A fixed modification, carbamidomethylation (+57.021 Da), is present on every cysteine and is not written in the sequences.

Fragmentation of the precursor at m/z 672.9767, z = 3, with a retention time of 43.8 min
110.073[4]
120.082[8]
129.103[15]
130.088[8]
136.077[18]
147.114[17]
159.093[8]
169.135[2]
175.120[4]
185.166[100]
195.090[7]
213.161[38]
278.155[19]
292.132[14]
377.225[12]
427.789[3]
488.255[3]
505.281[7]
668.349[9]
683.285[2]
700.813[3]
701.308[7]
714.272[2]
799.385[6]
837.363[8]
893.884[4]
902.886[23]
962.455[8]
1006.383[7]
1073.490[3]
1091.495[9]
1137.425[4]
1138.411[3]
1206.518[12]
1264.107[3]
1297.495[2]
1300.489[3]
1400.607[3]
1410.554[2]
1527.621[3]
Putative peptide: VLMSWGHDEYMYQVMK [0.99]
Modifications: none | Molecular formula: C91H133N21O25S3 | Calculated mass: 2015.8944 Da | Error: +6.9 ppm | Backbone bonds with an ion: 12 of 15 | Source protein: Inositol oxygenase (MIOX, Q9UGB7) | Residues: 188-203 | Taxon: Homo sapiens | Precursor neutral mass: 2015.908 Da
Marked peaks: {"110.073": "imm(H)", "129.103": "y1-H2O", "130.088": "y1-NH3", "136.077": "imm(Y)", "147.114": "y1", "159.093": "imm(W)", "185.166": "a2", "195.090": "int GH", "213.161": "b2", "278.155": "y2", "292.132": "int YQ", "377.225": "y3", "488.255": "y4-NH3", "505.281": "y4", "668.349": "y5", "700.813": "y11++", "799.385": "y6", "837.363": "y13++", "893.884": "y14-H2O++", "902.886": "y14++", "962.455": "y7", "1073.490": "y8-H2O", "1091.495": "y8", "1206.518": "y9", "1400.607": "y11"}

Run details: The sample was taken from Homo sapiens. Protease for the digest: trypsin. How were the ions fragmented? By HCD.